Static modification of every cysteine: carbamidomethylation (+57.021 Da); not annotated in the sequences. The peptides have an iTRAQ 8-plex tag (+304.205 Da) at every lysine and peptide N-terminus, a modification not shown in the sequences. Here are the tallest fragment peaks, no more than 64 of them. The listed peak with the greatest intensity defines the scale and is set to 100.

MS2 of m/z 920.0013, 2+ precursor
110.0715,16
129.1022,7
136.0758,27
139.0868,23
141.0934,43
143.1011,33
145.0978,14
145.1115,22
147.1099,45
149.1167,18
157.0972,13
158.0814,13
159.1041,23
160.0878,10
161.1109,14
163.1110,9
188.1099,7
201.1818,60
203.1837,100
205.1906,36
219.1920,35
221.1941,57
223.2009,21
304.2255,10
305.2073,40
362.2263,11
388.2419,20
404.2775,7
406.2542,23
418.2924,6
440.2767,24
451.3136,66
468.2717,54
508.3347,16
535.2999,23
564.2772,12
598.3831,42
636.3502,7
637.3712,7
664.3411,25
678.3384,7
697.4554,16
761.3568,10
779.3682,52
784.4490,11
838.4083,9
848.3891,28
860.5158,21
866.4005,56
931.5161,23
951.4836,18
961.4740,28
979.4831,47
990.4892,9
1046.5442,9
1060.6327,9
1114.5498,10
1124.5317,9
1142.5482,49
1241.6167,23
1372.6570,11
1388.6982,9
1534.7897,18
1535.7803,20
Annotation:
136.0758	imm(Y)
406.2542	b1
451.3136	y1
535.2999	b2
598.3831	y2
636.3502	a3
664.3411	b3
697.4554	y3
761.3568	b4-18
779.3682	b4
838.4083	a5
848.3891	b5-18
860.5158	y4
866.4005	b5
951.4836	a6
961.4740	b6-18
979.4831	b6
1060.6327	y6
1114.5498	a7
1124.5317	b7-18
1142.5482	b7
1241.6167	b8
1388.6982	b9
Hits: {"TEEDSIYVFK": "99%"}
Monoisotopic mass: 1837.9923 Da; Share of listed intensity explained: 39%; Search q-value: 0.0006; Measured neutral mass: 1837.988 Da

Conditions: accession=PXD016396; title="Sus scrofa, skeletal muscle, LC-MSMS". The sample comes from Sus scrofa domesticus. Digested with trypsin. Fragmentation by HCD; spectra measured on Orbitrap Fusion.